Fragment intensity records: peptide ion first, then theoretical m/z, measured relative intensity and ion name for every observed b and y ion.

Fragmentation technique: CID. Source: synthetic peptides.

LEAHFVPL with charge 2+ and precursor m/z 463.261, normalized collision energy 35
812.430=0.125 y7
794.420=0.250 b7
697.367=0.125 b6
683.388=1.000 y6
612.350=0.083 y5
598.298=0.542 b5
475.292=0.208 y4
451.230=0.292 b4
406.719=0.125 y7²⁺
397.713=0.208 b7²⁺
328.223=0.458 y3
314.171=0.083 b3
243.134=0.500 b2
229.155=0.125 y2

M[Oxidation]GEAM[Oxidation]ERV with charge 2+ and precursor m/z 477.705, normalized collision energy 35
807.367=0.164 y7
750.345=0.197 y6
681.222=0.049 b6
621.302=1.000 y5
552.179=0.098 b5
550.265=0.361 y4
419.165=0.656 b7²⁺
405.144=0.131 b4
404.187=0.115 y7²⁺
403.230=0.394 y3
375.676=0.033 y6²⁺
334.107=0.492 b3
311.155=0.066 y5²⁺
275.636=0.033 y4²⁺
274.187=0.131 y2
205.064=0.344 b2

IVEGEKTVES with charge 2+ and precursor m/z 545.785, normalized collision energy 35
985.520=0.230 b9
977.479=0.030 y9
878.410=1.000 y8
856.477=0.380 b8
757.409=0.060 b7
749.368=0.310 y7
692.346=0.080 y6
656.361=0.040 b6
563.304=0.100 y5
528.266=0.580 b5
493.264=0.880 b9²⁺
489.243=0.090 y9²⁺
439.709=0.080 y8²⁺
435.209=0.040 y4
428.742=0.050 b8²⁺
399.224=0.080 b4
379.208=0.020 b7²⁺
346.677=0.020 y6²⁺
342.202=0.110 b3
334.161=0.020 y3
328.684=0.010 b6²⁺
235.092=0.090 y2
213.160=0.280 b2

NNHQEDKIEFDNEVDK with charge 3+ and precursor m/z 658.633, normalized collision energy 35
1255.570=0.013 b10
1108.516=0.188 y9
995.432=0.700 y8
979.459=0.050 b8
930.424=0.038 y15²⁺
914.393=0.325 b15²⁺
873.402=0.388 y14²⁺
866.389=1.000 y7
856.879=0.113 b14²⁺
807.345=0.150 b13²⁺
804.873=0.363 y13²⁺
742.824=0.088 b12²⁺
740.844=0.150 y12²⁺
738.280=0.263 b6
719.321=0.325 y6
685.802=0.175 b11²⁺
676.322=0.275 y11²⁺
628.289=0.225 b10²⁺
623.253=0.300 b5
618.809=0.288 y10²⁺
604.294=0.375 y5
554.761=0.525 y9²⁺
498.219=0.062 y8²⁺
494.211=0.088 b4
490.251=0.388 y4
433.698=0.113 y7²⁺
369.644=0.025 b6²⁺
366.152=0.062 b3
361.208=0.088 y3
360.164=0.025 y6²⁺
312.130=0.025 b5²⁺
262.140=0.125 y2
245.629=0.025 y4²⁺
229.093=0.038 b2